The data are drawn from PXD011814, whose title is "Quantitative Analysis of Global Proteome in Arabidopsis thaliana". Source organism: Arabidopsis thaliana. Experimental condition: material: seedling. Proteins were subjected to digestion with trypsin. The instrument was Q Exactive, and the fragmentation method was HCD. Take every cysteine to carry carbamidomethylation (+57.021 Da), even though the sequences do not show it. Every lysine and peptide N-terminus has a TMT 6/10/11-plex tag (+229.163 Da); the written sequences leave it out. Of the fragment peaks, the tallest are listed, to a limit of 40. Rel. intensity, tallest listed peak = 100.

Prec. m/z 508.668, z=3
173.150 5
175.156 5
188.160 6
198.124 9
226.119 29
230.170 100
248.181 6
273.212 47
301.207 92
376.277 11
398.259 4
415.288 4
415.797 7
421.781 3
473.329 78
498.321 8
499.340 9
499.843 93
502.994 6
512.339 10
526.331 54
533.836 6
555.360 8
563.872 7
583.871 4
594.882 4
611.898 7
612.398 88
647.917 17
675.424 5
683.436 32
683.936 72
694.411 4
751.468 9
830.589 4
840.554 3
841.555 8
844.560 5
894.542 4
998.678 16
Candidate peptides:
#1 APQPAKPK (prob. 0.99)
Modifications: only the fixed ones
Elemental formula: C62[13C]12H125N14[15N]3O16
Intensity explained: 76%
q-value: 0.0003
Precursor neutral mass: 1522.982 Da
Stretches of unproven order: P4-A5
Ion assignments: 198.124 is internal PQ-CO, 226.119 is internal PQ, 230.170 is whole tag, 273.212 is a1+, 301.207 is b1+, 376.277 is y1+, 398.259 is b2+, 415.797 is y3++, 473.329 is y2+, 498.321 is a3+, 499.843 is y5++, 502.994 is precursor-NH3+++, 526.331 is b6++, 555.360 is y6-NH3++, 563.872 is y6++, 612.398 is y7++, 694.411 is b5+, 751.468 is internal PQPAK, 830.589 is y3+, 998.678 is y5+